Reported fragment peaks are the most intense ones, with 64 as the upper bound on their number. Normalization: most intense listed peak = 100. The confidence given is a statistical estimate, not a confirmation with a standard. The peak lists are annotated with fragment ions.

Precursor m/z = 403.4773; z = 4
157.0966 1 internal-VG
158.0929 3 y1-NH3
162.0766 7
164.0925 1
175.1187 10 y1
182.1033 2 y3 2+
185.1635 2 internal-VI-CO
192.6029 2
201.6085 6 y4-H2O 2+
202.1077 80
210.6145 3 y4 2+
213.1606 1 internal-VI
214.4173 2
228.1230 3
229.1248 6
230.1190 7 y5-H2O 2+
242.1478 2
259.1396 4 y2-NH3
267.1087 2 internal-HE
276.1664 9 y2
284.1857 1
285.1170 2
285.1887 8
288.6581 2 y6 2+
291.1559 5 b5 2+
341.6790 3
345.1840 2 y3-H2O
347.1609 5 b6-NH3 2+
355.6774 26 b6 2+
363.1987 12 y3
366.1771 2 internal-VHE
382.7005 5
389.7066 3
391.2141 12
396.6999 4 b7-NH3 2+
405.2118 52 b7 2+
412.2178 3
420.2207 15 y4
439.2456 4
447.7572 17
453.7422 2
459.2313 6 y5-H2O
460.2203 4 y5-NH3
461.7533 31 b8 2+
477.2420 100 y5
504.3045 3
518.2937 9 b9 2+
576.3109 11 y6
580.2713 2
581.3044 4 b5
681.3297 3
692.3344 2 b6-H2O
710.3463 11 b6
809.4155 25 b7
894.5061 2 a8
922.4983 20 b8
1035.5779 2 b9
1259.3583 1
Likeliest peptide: KTDVHEVILVGGSTR (99%)
PTMs: none
Formula: C69H119N21O23
Theoretical neutral mass: 1609.8788 Da
Share of listed intensity explained: 70%
Protein match: Endoplasmic reticulum chaperone BIP (RvY_10061-1, A0A1D1VBI0)
Neutral mass: 1609.880 Da
Residues whose order the peaks leave open: K1-H5

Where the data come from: The study covers Ramazzottius varieornatus and Hypsibius exemplaris. Experimental condition: material: storage cells; treatment: starved 48 h. Peptides were produced with trypsin as the protease. These are HCD spectra acquired on Orbitrap Exploris 480.